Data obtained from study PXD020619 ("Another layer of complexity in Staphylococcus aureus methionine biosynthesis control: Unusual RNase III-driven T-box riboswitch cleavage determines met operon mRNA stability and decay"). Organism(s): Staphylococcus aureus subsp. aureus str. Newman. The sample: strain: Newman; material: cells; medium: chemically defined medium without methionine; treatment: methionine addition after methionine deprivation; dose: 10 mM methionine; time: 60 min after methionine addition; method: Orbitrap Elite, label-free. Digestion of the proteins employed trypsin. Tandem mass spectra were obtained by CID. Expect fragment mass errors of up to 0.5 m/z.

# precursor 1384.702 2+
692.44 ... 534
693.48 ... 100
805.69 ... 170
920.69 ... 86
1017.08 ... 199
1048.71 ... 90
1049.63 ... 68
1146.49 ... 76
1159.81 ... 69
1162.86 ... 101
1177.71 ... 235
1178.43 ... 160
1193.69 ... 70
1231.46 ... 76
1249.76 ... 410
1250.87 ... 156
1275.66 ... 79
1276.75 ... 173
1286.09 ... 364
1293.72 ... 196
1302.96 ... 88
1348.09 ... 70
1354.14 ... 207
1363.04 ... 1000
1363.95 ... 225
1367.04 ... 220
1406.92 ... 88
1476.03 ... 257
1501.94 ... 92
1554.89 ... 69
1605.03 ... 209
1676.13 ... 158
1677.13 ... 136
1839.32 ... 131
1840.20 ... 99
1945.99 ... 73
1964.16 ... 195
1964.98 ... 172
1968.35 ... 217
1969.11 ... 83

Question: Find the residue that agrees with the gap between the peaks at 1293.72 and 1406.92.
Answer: The gap comes to 113.20. The residue that fits is leucine or isoleucine (L/I), residue mass 113.08.

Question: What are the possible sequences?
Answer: TPTDSGLEEYAEILSNKDIPFTTVK - 0.99

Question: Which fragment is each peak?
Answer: 692.44 -> y6, 693.48 -> y6 M+1, 805.69 -> y7, 920.69 -> y8, 1048.71 -> y9, 1049.63 -> y9 M+1, 1146.49 -> b11-H2O, 1162.86 -> y10, 1177.71 -> y21++, 1249.76 -> y11, 1250.87 -> y11 M+1, 1275.66 -> b12-H2O, 1276.75 -> b12-NH3 or y23-H2O++, 1286.09 -> y23++, 1293.72 -> b12, 1363.04 -> y12, 1363.95 -> y12 M+1, 1406.92 -> b13, 1476.03 -> y13, 1501.94 -> b14-H2O, 1605.03 -> y14, 1676.13 -> y15, 1677.13 -> y15 M+1, 1839.32 -> y16, 1840.20 -> y16 M+1, 1945.99 -> b18-H2O, 1964.16 -> b18, 1964.98 -> b18 M+1, 1968.35 -> y17

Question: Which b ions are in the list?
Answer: b12, b13 and b18.